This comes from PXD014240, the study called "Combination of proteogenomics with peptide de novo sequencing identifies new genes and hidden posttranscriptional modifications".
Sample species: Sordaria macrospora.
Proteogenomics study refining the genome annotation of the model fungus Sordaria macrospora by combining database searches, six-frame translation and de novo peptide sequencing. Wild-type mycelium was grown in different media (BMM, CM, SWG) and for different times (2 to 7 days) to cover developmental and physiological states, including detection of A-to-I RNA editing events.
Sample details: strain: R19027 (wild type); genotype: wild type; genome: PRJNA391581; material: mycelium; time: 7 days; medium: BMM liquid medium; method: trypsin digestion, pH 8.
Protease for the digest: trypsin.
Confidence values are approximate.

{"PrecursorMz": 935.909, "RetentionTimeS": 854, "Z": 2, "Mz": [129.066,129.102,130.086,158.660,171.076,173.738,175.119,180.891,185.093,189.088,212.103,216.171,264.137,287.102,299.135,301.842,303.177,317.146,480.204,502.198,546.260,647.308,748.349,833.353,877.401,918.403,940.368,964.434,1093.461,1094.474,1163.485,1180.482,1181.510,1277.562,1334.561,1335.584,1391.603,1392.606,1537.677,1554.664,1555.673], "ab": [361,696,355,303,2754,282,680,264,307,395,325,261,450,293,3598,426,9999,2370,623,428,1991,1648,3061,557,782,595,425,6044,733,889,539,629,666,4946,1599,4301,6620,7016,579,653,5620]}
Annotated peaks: 175.12 = y1 +R, 303.18 = y2 +Q, 546.26 = y5 +GAD, 647.31 = y6 +T, 748.35 = y7 +T, 877.40 = y8 +E, 964.43 = y9 +S, 1093.46 = y10 +E, 1277.56 = y12 +PS, 1334.56 = y13 +G, 1391.60 = y14 +G, 1554.66 = y15 +Y, 189.09 = b2 +ST, 317.15 = b3 +Q, 480.20 = b4 +Y, 1163.49 = y11-NH3, 833.35 = y16-NH3++, 171.08 = b2-H2O, 299.14 = b3-H2O, 129.07 = GA internal, 185.09 = PS internal, 212.10 = GGP internal, 1392.61 = y14 M+1
Best candidate: STQYGGPSESETTGADQR
Estimated confidence: almost certain, 99%
Modifications: none
Formula: C74H115N23O34
Theoretical neutral mass: 1869.7977 Da
Share of listed intensity explained: 77%
Protein match: Uncharacterized protein (SMACR_06091, A0A8S8ZSS7)
Position in protein: 589-606
Observed mass: 1869.803 Da
Stretches of unproven order: S1-T2, P7-S8, G14-D16